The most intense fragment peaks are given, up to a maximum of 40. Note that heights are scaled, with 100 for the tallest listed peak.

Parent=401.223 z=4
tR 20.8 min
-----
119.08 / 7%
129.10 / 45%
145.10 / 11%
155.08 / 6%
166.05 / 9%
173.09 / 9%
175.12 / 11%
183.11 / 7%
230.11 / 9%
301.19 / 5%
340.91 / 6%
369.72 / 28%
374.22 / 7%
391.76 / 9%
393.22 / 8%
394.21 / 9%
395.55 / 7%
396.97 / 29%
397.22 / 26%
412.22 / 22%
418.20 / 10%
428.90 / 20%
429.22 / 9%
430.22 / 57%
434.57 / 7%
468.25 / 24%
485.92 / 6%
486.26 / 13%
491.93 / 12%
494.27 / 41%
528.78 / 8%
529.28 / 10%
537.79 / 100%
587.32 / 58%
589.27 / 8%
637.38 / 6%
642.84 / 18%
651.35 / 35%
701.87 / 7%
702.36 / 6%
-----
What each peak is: 175.12: y1 +R; 418.20: y3 +NE; 430.22: y7^2; 494.27: y8^2 +K; 537.79: y9^2 +S; 587.32: y10^2 +V; 651.35: y11^2 +Q; 434.57: y11^3; 701.87: y12^2 +T; 468.25: y12^3; 491.93: y13^3 +A; 301.19: b3 +KAT; 528.78: y9-H2O^2; 529.28: y9-NH3^2; 642.84: y11-NH3^2; 183.11: b2-NH3; 412.22: b4-NH3; 396.97: precursor-NH3^4; 145.10: internal-AT-CO; 155.08: internal-AT-H2O; 173.09: internal-AT; 230.11: internal-TQ; 397.22: precursor-NH3^4 M+1
Peptide call: KATQVSKGIRDNER (prob. 99%)
Explained intensity: 72%
Cleavages seen: 9 of 13
Precursor neutral mass: 1600.863 Da
Order not fixed by the main ion series: G8-D11, N12-E13

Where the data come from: Sample organism: Homo sapiens. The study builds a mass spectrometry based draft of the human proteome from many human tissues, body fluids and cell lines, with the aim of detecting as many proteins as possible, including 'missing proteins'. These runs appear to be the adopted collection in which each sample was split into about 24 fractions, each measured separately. The technique used to fragment the peptides was HCD.